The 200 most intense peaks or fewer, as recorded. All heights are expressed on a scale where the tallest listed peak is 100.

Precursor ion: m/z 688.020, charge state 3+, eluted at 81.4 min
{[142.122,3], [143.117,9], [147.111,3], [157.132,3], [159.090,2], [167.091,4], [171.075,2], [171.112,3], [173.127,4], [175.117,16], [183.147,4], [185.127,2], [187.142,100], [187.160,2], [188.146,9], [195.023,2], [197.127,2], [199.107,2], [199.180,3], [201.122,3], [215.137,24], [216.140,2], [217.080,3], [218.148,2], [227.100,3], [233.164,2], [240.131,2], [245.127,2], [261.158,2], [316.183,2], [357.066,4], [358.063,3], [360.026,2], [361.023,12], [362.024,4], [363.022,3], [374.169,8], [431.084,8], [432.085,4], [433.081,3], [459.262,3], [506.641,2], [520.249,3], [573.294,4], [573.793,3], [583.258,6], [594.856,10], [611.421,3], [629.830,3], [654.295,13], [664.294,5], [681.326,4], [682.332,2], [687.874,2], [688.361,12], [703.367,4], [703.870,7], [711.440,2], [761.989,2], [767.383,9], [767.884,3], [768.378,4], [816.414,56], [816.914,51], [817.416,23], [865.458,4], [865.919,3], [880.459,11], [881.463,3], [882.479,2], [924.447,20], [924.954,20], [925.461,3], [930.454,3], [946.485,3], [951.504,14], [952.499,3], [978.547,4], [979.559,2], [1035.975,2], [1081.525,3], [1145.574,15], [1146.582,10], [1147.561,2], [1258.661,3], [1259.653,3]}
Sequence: TITDPEFLH(+57.02)ALLAFC(+57.02)TR - probable
Calculated monoisotopic mass: 2061.0353 Da
Explained intensity: 72%
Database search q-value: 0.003
Observed mass: 2061.038 Da
Peak labels: 175.12 y1, 583.26 y4, 654.30 y5, 767.38 y6, 880.46 y7, 951.50 y8, 1145.57 y9, 573.29 y9 2+, 1258.66 y10, 629.83 y10 2+, 703.37 y11 2+, 816.41 y13 2+, 924.45 y15 2+, 215.14 b2, 316.18 b3, 197.13 b2-H2O, 187.14 a2, 157.13 int(AL-CO), 185.13 int(AL), 199.11 int(PE-CO), 217.08 int(TD), 227.10 int(PE), 233.16 int(FL-CO), 261.16 int(FL), 374.17 int(PEF), 681.33 int(PEFLH(+57.02)), 188.15 a2 isotope, 216.14 b2 isotope, 573.79 y9 2+ isotope, 682.33 int(PEFLH(+57.02)) isotope, 816.91 y13 2+ isotope, 817.42 y13 2+ 2nd isotope, 881.46 y7 isotope, 924.95 y15 2+ isotope, 925.46 y15 2+ 2nd isotope, 952.50 y8 isotope, 1146.58 y9 isotope

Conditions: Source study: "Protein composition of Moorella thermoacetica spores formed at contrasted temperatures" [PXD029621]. The sample analysed here came from Moorella thermoacetica ATCC 39073. Sample conditions: strain: ATCC 39073; material: spores; treatment: sporulation at 55 °C; medium: meat liver agar; extract: total spore protein extract. The digestion used trypsin. Instrument: Exactive Plus; fragmentation: HCD.